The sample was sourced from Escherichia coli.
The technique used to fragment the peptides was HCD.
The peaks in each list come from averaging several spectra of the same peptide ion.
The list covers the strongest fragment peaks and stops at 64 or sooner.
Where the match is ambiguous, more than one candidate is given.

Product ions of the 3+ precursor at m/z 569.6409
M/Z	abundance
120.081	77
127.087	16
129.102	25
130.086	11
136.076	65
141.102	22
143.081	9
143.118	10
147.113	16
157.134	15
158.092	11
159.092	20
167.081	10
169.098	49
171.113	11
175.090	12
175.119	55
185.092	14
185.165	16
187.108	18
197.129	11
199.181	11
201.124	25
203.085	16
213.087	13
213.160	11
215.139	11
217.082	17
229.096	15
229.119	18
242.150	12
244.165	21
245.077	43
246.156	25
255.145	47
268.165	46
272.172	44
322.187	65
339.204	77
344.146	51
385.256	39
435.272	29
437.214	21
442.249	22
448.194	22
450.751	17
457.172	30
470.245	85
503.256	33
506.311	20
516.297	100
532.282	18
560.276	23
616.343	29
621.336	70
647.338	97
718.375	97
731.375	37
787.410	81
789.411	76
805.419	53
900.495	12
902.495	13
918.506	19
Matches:
* AIHIADPSLAAMMLPR (very strong, 99%)
Mods: none
Molecular formula: C75H127N21O20S2
Bonds covered: 11 of 15
Protein: Deoxyuridine 5'-triphosphate nucleotidohydrolase (dut, P06968)
Residues: 56-71
Species: Escherichia coli
Stretches of unproven order: A1-H3, P7-S8
Assigned peaks: 516.297 -> y4 | 647.338 -> y5 | 787.410 -> b8-H2O | 789.411 -> y7 | 621.336 -> b6 | 322.187 -> b3 | 175.119 -> y1 | 805.419 -> b8 | 255.145 -> y2-NH3 | 272.172 -> y2 | 385.256 -> y3 | 435.272 -> b4 | 201.124 -> internal-SL | 437.214 -> internal-HIAD | 506.311 -> b5 | 918.506 -> b9 | 450.751 -> b9-H2O++ | 203.085 -> internal-AM | 157.134 -> a2 | 185.092 -> internal-PS | 213.087 -> internal-DP | 902.495 -> y8 | 900.495 -> b9-H2O | 175.090 -> internal-AM-CO | 158.092 -> y1-NH3 | 167.081 -> internal-PS-H2O | 143.081 -> internal-AA